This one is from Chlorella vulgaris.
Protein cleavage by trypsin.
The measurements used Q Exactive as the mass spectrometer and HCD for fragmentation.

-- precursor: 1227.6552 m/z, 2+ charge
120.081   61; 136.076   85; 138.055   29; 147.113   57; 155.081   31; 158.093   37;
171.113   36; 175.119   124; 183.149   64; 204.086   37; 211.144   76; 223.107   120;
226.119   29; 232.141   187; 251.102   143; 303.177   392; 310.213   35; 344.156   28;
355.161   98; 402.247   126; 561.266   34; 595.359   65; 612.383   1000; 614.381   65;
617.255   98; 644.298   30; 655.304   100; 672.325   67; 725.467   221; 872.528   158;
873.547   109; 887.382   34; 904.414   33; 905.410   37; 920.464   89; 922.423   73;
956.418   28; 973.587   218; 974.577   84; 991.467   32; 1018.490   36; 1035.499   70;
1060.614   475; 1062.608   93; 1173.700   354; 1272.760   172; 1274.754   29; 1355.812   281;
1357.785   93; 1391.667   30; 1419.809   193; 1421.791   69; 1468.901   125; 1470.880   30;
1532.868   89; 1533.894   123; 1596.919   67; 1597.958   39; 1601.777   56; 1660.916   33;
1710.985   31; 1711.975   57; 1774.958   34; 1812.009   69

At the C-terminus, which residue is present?
The residue is arginine (R).

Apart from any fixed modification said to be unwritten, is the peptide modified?
Yep: oxidation on M11.

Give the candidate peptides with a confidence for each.
SYLGSATNQIM[Oxidation]VLSTFLPLVAGR, 0.99

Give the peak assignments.
175.119 is y1 +R, 232.141 is y2 +G, 303.177 is y3 +A, 402.247 is y4 +V, 612.383 is y6 +PL, 725.467 is y7 +L, 872.528 is y8 +F, 973.587 is y9 +T, 1060.614 is y10 +S, 1173.700 is y11 +L, 1272.760 is y12 +V, 1419.809 is y13 +M[Oxidation], 1532.868 is y14 +I, 1660.916 is y15 +Q, 1774.958 is y16 +N, 251.102 is b2 +SY, 922.423 is b9, 1035.499 is b10 +I, 158.093 is y1-NH3, 595.359 is y6-NH3, 1355.812 is y13-CH4SO, 1710.985 is y16-CH4SO, 561.266 is b6-H2O, 904.414 is b9-H2O, 905.410 is b9-NH3, 1018.490 is b10-NH3, 223.107 is a2, 171.113 is int. LG, 183.149 is int. LP-CO, 211.144 is int. LP, 310.213 is int. PLV, 344.156 is int. TNQ, 120.081 is immonium F, 136.076 is immonium Y, 1711.975 is y16-CH4SO isotope

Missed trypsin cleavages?
Missed cleavages: none.

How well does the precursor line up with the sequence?
By calculation the m/z is 1227.6567, which means an error of -1.2 ppm.